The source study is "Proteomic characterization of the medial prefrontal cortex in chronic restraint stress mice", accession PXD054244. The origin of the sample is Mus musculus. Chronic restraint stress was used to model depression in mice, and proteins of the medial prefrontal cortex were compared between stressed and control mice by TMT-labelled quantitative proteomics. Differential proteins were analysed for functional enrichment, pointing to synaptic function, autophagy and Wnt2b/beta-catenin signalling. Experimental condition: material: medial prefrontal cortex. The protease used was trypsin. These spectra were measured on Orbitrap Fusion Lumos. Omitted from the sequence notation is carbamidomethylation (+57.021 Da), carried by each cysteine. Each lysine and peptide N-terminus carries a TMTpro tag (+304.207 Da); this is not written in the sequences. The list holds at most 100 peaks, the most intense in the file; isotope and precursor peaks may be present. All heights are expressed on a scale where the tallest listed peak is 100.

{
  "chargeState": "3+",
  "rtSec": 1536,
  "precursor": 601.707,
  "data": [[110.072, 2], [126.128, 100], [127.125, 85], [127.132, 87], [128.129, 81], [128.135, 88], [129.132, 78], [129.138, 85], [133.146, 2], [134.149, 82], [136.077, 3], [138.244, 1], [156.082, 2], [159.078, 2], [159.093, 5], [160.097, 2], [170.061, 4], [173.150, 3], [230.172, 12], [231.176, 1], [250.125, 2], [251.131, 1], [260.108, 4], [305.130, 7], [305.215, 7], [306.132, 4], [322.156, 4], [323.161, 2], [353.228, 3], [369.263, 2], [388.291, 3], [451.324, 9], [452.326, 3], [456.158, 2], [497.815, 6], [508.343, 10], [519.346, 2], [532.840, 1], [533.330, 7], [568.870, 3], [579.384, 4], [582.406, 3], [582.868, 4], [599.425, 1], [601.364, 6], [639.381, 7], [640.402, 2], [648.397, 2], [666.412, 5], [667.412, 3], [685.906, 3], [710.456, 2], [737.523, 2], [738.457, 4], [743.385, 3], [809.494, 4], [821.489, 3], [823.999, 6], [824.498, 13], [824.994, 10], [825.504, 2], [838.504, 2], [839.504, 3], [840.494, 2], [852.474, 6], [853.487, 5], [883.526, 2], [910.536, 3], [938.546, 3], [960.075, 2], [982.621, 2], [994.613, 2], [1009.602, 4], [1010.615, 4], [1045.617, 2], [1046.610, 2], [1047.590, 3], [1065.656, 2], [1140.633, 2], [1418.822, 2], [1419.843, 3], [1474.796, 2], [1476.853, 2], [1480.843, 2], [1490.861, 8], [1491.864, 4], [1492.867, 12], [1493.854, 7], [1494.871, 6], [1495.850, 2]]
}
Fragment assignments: y1 +K = 451.32, y2 +G = 508.34, y3 +M = 639.38, y4 +V = 738.46, y5 +A = 809.49, y6 +E = 938.55, b1 +K = 737.52, b1^2+ = 369.26, b3 +QE = 994.61, b3^2+ = 497.82, b4 +A = 1065.66, b4^2+ = 533.33, b5^2+ +V = 582.87, b6^2+ +M = 648.40, intact tag = 305.22, tag reporter = 126.13, tag reporter = 127.13, tag reporter = 127.13, tag reporter = 128.13, tag reporter = 128.14, tag reporter = 129.13, tag reporter = 129.14, tag reporter = 133.15, tag reporter = 134.15, y1 iso1 = 452.33
Assignment: KQEAVMGK
Estimated probability: 0.99
Mods: only the fixed ones; Monoisotopic mass: 1802.0906 Da; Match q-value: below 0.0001; Species: Mus musculus; Precursor neutral mass: 1802.099 Da